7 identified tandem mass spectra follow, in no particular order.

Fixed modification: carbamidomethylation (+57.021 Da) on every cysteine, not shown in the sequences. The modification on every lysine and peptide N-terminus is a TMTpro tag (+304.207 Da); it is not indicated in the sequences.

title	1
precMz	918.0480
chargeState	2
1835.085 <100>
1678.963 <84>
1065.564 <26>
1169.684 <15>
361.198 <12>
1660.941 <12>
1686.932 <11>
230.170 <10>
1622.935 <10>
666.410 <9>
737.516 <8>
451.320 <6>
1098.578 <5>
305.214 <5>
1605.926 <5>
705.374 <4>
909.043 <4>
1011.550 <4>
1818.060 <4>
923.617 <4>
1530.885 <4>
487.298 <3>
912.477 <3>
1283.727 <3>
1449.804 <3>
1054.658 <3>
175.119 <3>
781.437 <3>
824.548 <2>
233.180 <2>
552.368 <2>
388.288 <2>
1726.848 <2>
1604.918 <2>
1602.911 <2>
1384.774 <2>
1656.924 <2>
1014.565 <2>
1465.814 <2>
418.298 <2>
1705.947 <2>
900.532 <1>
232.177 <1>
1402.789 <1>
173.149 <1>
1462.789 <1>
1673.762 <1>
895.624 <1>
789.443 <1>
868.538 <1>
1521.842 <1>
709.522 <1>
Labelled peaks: 305.214 is tag ion | 451.320 is y1 | 552.368 is y2 | 666.410 is y3 | 709.522 is a1 | 737.516 is b1 | 781.437 is y4 | 824.548 is b2 | 895.624 is a3 | 909.043 is prec-H2O^2 | 912.477 is y5 | 923.617 is b3 | 1011.550 is y6 | 1054.658 is b4 | 1098.578 is y7 | 1169.684 is b5 | 1283.727 is b6 | 1384.774 is b7 | 1835.085 is prec
Proposed peptide: KSVMDNTK
ID confidence: 99%
Calculated mass: 1834.0804 Da | Backbone bonds with an ion: 7 of 7 | From protein: Cytochrome b-c1 complex subunit Rieske, mitochondrial (LOC103050017, A0A9F2WG51) | Position in protein: 12-19 | Species: Python bivittatus | Precursor neutral mass: 1834.081 Da | Residues the ladder does not order: none

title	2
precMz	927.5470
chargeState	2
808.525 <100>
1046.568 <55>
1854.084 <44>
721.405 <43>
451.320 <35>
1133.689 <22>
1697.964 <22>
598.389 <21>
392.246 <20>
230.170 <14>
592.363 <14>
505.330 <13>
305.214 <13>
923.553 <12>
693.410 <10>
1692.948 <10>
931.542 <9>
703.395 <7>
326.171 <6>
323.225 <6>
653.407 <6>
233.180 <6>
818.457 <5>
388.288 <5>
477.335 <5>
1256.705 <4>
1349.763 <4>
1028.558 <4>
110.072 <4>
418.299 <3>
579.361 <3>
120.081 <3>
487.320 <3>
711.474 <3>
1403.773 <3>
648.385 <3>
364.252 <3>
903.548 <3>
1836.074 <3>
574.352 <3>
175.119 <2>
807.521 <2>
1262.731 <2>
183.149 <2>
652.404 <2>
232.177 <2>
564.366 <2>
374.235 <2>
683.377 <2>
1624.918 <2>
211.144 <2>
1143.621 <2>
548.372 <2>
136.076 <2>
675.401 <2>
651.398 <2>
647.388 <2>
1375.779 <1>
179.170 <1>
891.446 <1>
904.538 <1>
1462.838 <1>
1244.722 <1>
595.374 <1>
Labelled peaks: 120.081 is imm(F) | 183.149 is int PI-CO | 211.144 is int PI | 305.214 is tag ion | 326.171 is int PID | 364.252 is a1 | 392.246 is b1 | 451.320 is y1 | 477.335 is a2 | 487.320 is b2-H2O | 505.330 is b2 | 564.366 is a3 | 574.352 is b3-H2O | 592.363 is b3 | 598.389 is y2 | 683.377 is int PIDPLF | 693.410 is a4 | 703.395 is b4-H2O | 711.474 is y3 | 721.405 is b4 | 808.525 is y4 | 818.457 is b5 | 903.548 is a6 | 923.553 is y5 | 931.542 is b6 | 1028.558 is b7-H2O | 1046.568 is b7 | 1133.689 is y7 | 1143.621 is b8 | 1244.722 is y8-H2O | 1256.705 is b9 | 1262.731 is y8 | 1349.763 is y9 | 1375.779 is a10 | 1403.773 is b10 | 1462.838 is y10 | 1854.084 is prec
Proposed peptide: SISEPIDPLFK
ID confidence: 99%
Calculated mass: 1853.0795 Da | Backbone bonds with an ion: 10 of 10 | From protein: E3 SUMO-protein ligase RanBP2 (LOC103050703, A0A9F2QBW1) | Position in protein: 622-632 | Species: Python bivittatus | Precursor neutral mass: 1853.079 Da | Residues the ladder does not order: none

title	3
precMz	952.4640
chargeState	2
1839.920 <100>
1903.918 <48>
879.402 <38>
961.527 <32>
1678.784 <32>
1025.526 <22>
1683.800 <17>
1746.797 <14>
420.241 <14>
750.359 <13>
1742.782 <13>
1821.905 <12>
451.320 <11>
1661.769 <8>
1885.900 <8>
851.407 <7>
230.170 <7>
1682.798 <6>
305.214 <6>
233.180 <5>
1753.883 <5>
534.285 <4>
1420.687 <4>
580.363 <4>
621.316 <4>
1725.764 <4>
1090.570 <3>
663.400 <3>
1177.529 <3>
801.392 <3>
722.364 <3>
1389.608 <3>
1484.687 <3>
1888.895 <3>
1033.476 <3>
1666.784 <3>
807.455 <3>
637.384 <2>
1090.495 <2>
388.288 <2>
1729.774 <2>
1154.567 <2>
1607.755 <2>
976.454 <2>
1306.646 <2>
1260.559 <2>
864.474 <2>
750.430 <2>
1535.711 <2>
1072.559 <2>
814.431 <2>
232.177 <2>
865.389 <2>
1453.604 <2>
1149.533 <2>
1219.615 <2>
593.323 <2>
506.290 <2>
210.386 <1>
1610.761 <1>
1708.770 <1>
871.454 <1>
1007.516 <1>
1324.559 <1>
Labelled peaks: 305.214 is tag ion | 420.241 is b1 | 451.320 is y1 | 506.290 is a2 | 534.285 is b2 | 580.363 is y2 | 593.323 is a3 | 621.316 is b3 | 663.400 is y3-CH4SO | 722.364 is a4 | 750.359 is b4 | 750.430 is y4-CH4SO | 807.455 is y5-CH4SO | 814.431 is y4 | 851.407 is a5 | 864.474 is y6-CH4SO | 871.454 is y5 | 879.402 is b5 | 961.527 is y7-CH4SO | 976.454 is b6 | 1007.516 is y7-H2O | 1025.526 is y7 | 1033.476 is b7 | 1090.495 is b8 | 1090.570 is y8-CH4SO | 1149.533 is a9 | 1154.567 is y8 | 1177.529 is b9 | 1219.615 is y9-CH4SO | 1260.559 is b10-CH4SO | 1306.646 is y10-CH4SO | 1324.559 is b10 | 1389.608 is b11-CH4SO | 1420.687 is y11-CH4SO | 1453.604 is b11 | 1484.687 is y11 | 1903.918 is prec
Proposed peptide: DNSEEPGGSM(ox)EK
ID confidence: 99%
Calculated mass: 1902.9126 Da | Backbone bonds with an ion: 11 of 11 | From protein: Protein CDV3 homolog isoform X1 (CDV3, A0A9F2KV84) | Position in protein: 118-129 | Species: Python bivittatus | Precursor neutral mass: 1902.913 Da | Residues the ladder does not order: none

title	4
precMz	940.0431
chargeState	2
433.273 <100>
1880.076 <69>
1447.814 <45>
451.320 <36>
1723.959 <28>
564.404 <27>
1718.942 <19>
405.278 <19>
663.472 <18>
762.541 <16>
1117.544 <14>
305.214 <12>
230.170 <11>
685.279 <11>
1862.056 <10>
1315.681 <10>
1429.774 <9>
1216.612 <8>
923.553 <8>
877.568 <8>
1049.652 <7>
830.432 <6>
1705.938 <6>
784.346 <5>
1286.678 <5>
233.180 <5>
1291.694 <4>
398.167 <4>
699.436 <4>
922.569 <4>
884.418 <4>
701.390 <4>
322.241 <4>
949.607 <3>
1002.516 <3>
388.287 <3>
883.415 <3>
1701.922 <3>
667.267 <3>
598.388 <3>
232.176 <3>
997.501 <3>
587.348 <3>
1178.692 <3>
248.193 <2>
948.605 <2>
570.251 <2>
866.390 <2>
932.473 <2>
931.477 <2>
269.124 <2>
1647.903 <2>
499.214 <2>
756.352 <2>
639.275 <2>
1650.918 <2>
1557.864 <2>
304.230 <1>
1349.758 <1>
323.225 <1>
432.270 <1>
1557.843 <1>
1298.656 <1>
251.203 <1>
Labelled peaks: 269.124 is int PGN | 305.214 is tag ion | 398.167 is int PGNE | 405.278 is a1 | 433.273 is b1 | 451.320 is y1 | 499.214 is int PGNET | 564.404 is y2 | 570.251 is int PGNETA | 587.348 is b3 | 663.472 is y3 | 701.390 is b4 | 762.541 is y4 | 830.432 is b5 | 877.568 is y5 | 931.477 is b6 | 932.473 is b6 M+1 | 948.605 is y6 | 1002.516 is b7 | 1049.652 is y7 | 1117.544 is b8 | 1178.692 is y8 | 1216.612 is b9 | 1298.656 is b10-NH3 | 1315.681 is b10 | 1349.758 is y10 | 1429.774 is y11-NH3
Proposed peptide: QPGNETADVVLK
ID confidence: 99%
Calculated mass: 1878.0708 Da | Backbone bonds with an ion: 11 of 11 | From protein: Prefoldin subunit 3 (VBP1, A0A9F2QZ83) | Position in protein: 15-26 | Species: Python bivittatus | Precursor neutral mass: 1878.072 Da | Residues the ladder does not order: none

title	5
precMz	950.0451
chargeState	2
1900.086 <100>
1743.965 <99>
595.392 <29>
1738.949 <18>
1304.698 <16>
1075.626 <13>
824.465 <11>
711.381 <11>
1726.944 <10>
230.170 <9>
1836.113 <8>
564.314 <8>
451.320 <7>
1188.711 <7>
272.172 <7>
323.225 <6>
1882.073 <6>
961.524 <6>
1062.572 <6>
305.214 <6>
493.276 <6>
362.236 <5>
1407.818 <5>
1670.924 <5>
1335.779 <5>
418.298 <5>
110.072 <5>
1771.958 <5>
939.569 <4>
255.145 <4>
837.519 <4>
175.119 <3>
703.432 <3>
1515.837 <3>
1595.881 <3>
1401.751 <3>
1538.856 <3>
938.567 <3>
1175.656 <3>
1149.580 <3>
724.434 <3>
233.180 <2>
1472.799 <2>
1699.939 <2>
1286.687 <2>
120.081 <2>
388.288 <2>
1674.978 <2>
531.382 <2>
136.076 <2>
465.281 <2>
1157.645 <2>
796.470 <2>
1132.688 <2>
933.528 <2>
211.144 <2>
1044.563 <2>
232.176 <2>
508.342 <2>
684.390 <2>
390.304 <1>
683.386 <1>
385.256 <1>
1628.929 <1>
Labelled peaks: 110.072 is imm(H) | 120.081 is imm(F) | 175.119 is y1 | 255.145 is y2-NH3 | 272.172 is y2 | 305.214 is tag ion | 362.236 is b1 | 385.256 is y3 | 465.281 is a2 | 493.276 is b2 | 564.314 is b3 | 595.392 is y5 | 683.386 is a4 | 711.381 is b4 | 724.434 is y6 | 796.470 is a5 | 824.465 is b5 | 837.519 is y7 | 933.528 is a6 | 938.567 is y8 | 961.524 is b6 | 1044.563 is b7-H2O | 1062.572 is b7 | 1075.626 is y9 | 1157.645 is b8-H2O | 1175.656 is b8 | 1188.711 is y10 | 1286.687 is b9-H2O | 1304.698 is b9 | 1335.779 is y11 | 1401.751 is b10
Proposed peptide: GMAFLHTLEPLLPR
ID confidence: 99%
Calculated mass: 1898.0773 Da | Backbone bonds with an ion: 13 of 13 | From protein: Scaffold protein ILK (ILK, A0A9F2R9U8) | Position in protein: 271-284 | Species: Python bivittatus | Precursor neutral mass: 1898.076 Da | Residues the ladder does not order: none

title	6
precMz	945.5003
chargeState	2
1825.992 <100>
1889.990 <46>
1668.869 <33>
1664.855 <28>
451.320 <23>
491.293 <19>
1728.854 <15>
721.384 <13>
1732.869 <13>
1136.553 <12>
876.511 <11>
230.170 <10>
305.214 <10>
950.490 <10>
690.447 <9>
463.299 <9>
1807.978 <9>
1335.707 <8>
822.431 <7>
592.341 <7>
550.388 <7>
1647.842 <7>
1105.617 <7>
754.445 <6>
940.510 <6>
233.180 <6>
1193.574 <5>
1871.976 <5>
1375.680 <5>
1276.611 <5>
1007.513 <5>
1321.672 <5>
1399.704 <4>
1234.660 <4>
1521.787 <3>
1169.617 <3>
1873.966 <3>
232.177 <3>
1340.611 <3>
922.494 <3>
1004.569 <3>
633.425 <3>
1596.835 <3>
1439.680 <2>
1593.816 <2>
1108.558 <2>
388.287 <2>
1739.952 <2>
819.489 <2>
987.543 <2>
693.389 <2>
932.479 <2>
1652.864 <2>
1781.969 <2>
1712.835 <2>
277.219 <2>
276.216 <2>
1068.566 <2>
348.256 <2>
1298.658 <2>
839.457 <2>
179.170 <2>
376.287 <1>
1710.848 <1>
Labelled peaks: 305.214 is tag ion | 451.320 is y1 | 463.299 is a1 | 491.293 is b1 | 550.388 is y2 | 592.341 is b2 | 633.425 is y3-CH4SO | 690.447 is y4-CH4SO | 693.389 is a3 | 721.384 is b3 | 754.445 is y4 | 819.489 is y5-CH4SO | 822.431 is b4 | 876.511 is y6-CH4SO | 922.494 is y6-H2O | 932.479 is b5-H2O | 940.510 is y6 | 950.490 is b5 | 1004.569 is y7-CH4SO | 1007.513 is b6 | 1068.566 is y7 | 1105.617 is y8-CH4SO | 1108.558 is a7 | 1136.553 is b7 | 1169.617 is y8 | 1193.574 is b8 | 1234.660 is y9-CH4SO | 1276.611 is b9-CH4SO | 1298.658 is y9 | 1335.707 is y10-CH4SO | 1340.611 is b9 | 1375.680 is b10-CH4SO | 1399.704 is y10 | 1439.680 is b10 | 1889.990 is prec
Proposed peptide: WTETQGEGM(ox)VK
ID confidence: 99%
Calculated mass: 1888.9850 Da | Backbone bonds with an ion: 10 of 10 | From protein: Ferrochelatase, mitochondrial (LOC103052135, A0A9F2R288) | Position in protein: 120-130 | Species: Python bivittatus | Precursor neutral mass: 1888.986 Da | Residues the ladder does not order: none

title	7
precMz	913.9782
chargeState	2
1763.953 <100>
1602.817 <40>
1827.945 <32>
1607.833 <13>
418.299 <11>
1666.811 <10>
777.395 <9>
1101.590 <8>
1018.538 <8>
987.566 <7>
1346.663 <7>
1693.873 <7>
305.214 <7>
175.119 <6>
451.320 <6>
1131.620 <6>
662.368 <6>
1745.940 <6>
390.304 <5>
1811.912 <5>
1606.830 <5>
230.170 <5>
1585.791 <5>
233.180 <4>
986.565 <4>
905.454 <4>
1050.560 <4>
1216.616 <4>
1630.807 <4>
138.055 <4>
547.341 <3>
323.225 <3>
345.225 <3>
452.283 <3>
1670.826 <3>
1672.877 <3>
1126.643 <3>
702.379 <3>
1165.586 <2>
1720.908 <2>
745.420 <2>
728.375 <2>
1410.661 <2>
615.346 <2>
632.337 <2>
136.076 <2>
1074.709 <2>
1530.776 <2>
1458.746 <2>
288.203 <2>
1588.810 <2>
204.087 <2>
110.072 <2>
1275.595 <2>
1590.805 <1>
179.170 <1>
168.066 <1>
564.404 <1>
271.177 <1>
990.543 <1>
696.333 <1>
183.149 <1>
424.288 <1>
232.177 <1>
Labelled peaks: 175.119 is y1 | 271.177 is y2-NH3 | 288.203 is y2 | 305.214 is tag ion | 390.304 is a1 | 418.299 is b1 | 547.341 is b2 | 632.337 is y6-CH4SO | 662.368 is b3 | 696.333 is y6 | 745.420 is y7-CH4SO | 777.395 is b4 | 905.454 is b5 | 986.565 is y9-CH4SO | 990.543 is a6 | 1018.538 is b6 | 1050.560 is y9 | 1101.590 is y10-CH4SO | 1131.620 is b7 | 1165.586 is y10 | 1216.616 is y11-CH4SO
Proposed peptide: IEDDQILSSSM(ox)LR
ID confidence: 99%
Calculated mass: 1825.9416 Da | Backbone bonds with an ion: 9 of 12 | From protein: Adipocyte enhancer-binding protein 1 (AEBP1, A0A9F2PL21) | Position in protein: 445-457 | Species: Python bivittatus | Precursor neutral mass: 1825.942 Da | Residues the ladder does not order: S8-M11

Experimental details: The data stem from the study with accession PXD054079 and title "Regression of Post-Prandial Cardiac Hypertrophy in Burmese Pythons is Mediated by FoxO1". The sample was taken from Python bivittatus. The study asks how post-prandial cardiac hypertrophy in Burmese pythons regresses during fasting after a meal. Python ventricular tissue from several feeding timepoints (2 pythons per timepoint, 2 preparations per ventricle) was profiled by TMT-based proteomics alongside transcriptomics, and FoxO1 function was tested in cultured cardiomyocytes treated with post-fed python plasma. The proteins were cleaved with trypsin. Instrument: Q Exactive HF-X. Charge deconvolution was applied to those fragments whose charge was readable.